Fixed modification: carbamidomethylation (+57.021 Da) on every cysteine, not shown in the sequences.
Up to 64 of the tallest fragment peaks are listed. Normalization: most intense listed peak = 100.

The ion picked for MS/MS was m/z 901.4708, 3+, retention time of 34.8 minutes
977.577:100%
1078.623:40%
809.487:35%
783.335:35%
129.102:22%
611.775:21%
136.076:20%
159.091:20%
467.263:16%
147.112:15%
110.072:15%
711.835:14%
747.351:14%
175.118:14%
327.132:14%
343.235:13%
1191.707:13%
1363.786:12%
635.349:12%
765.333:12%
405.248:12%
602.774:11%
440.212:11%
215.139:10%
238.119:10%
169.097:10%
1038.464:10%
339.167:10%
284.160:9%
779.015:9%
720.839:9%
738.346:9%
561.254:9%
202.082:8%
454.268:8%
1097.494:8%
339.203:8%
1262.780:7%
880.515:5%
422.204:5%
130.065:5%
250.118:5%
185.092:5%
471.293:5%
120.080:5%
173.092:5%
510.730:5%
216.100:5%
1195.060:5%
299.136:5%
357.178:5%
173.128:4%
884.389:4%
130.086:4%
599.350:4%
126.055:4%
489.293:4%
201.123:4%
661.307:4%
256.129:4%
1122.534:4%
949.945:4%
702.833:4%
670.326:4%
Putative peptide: ASHSANSQPSATTVTAITPAPIQQPVK (confidence 0.99)
Modifications: none; Elemental formula: C116H192N34O40; Error: -4.8 ppm; Matched intensity: 74%; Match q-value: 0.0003; From protein: Serine/threonine-protein kinase LATS1 (LATS1, O95835); Location: 473-499; Species: Homo sapiens; Observed mass: 2701.391 Da; Order not fixed by the main ion series: A1-Q8, P9-A11, T12-V14, P21-I22, P25-V26
Marked peaks: 110.072 -> immonium H, 129.102 -> y1-H2O, 130.086 -> y1-NH3, 147.112 -> y1, 169.097 -> int(PA), 173.092 -> int(AT), 173.128 -> int(TV-CO), 185.092 -> int(PS), 201.123 -> int(TV), 202.082 -> int(NS), 215.139 -> int(IT), 216.100 -> int(SQ), 238.119 -> int(PSA-H2O), 256.129 -> int(PSA), 339.203 -> int(PIQ), 343.235 -> y3, 357.178 -> int(PSAT), 405.248 -> y7^2, 454.268 -> y4-NH3, 467.263 -> int(PIQQ), 471.293 -> y4, 489.293 -> y9^2, 510.730 -> b11-H2O^2, 561.254 -> b12-H2O^2, 599.350 -> y5, 611.775 -> b13-H2O^2, 635.349 -> int(PAPIQQ), 661.307 -> b14-H2O^2, 711.835 -> b15-H2O^2, 720.839 -> b15^2, 747.351 -> b16-H2O^2, 765.333 -> b8-H2O, 783.335 -> b8, 809.487 -> y7, 880.515 -> y8, 977.577 -> y9, 1038.464 -> b11, 1078.623 -> y10, 1191.707 -> y11, 1363.786 -> y13

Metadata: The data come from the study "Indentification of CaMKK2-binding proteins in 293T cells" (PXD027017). Origin (species): Homo sapiens. Conditions of this sample: strain: HEK293T; material: cells; genotype: overexpression of Flag-CaMKK2; treatment: pull-down with bait Flag-CaMKK2; extract: anti-Flag immunoprecipitate. The protein sample was treated with trypsin for digestion. Run on Q Exactive, fragmented with HCD.